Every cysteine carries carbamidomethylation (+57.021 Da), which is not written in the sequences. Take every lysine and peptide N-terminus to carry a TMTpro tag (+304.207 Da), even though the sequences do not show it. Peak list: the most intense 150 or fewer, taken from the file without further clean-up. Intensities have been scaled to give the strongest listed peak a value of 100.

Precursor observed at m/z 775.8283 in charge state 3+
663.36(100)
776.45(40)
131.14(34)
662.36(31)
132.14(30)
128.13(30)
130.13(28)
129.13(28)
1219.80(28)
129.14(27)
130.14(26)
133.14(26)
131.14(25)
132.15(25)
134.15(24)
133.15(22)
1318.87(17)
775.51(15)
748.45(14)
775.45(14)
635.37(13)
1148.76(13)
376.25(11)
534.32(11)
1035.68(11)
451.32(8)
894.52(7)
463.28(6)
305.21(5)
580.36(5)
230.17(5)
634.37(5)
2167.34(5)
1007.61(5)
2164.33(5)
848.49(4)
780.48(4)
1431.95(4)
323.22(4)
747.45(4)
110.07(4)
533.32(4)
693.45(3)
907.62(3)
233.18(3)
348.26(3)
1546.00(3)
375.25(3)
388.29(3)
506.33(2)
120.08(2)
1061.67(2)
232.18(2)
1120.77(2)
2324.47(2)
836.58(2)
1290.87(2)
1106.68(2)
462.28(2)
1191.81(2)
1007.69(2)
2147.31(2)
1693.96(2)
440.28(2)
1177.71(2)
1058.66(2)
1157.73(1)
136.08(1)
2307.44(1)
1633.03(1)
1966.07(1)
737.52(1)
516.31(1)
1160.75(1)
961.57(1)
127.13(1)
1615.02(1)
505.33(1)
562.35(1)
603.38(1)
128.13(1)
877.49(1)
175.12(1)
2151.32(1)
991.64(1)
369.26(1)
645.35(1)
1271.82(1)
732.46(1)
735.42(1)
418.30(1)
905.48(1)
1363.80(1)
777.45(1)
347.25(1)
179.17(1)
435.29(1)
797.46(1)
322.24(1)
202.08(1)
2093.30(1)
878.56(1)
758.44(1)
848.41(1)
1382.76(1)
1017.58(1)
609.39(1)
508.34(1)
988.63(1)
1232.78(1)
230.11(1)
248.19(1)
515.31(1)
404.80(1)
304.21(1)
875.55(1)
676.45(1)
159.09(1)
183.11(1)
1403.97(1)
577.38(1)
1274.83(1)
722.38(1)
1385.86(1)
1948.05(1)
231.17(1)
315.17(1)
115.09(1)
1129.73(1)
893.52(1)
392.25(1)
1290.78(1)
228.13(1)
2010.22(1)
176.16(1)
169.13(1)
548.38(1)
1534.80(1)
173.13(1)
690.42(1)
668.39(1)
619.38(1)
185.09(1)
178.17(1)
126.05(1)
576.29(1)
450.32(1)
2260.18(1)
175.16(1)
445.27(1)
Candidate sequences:
1) KVAQLAVINSLEK: 99%
Modified residues: only the fixed ones | Molecular formula: C87[13C]21H188N20[15N]6O28 | Calculated mass: 2324.4613 Da | Precursor mass error: +0.8 ppm | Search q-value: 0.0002 | Source protein: Neurofibromin (Nf1, P97526) | Location: 206-218 | Precursor neutral mass: 2324.463 Da | Order not fixed by the main ion series: none
Ion assignments:
* 451.32 = y1
* 580.36 = y2
* 693.45 = y3
* 780.48 = y4
* 894.52 = y5
* 1007.61 = y6
* 1106.68 = y7
* 1177.71 = y8
* 737.52 = b1
* 369.26 = b1^2+
* 836.58 = b2
* 907.62 = b3
* 1035.68 = b4
* 1148.76 = b5
* 1219.80 = b6
* 1318.87 = b7
* 1431.95 = b8
* 1546.00 = b9
* 1633.03 = b10
* 562.35 = y2-18
* 877.49 = y5-17
* 1615.02 = b10-18
* 1007.69 = a4
* 1120.77 = a5
* 1191.81 = a6
* 1290.87 = a7
* 1403.97 = a8
* 315.17 = internal INS
* 305.21 = intact tag
* 127.13 = reporter
* 128.13 = reporter
* 128.13 = reporter
* 129.13 = reporter
* 129.14 = reporter
* 130.13 = reporter
* 130.14 = reporter
* 131.14 = reporter
* 131.14 = reporter
* 132.14 = reporter
* 132.15 = reporter
* 133.14 = reporter
* 133.15 = reporter
* 134.15 = reporter

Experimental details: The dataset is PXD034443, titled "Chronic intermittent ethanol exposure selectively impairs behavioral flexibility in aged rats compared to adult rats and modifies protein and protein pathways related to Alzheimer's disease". Species sampled: Rattus norvegicus. Sample details: material: hippocampus; time: aged (70 weeks old at start); tmt mix: ethanol gavage and water gavage rats; fraction: 20. The digesting enzyme was trypsin. Measurements were performed with Q Exactive HF as the instrument.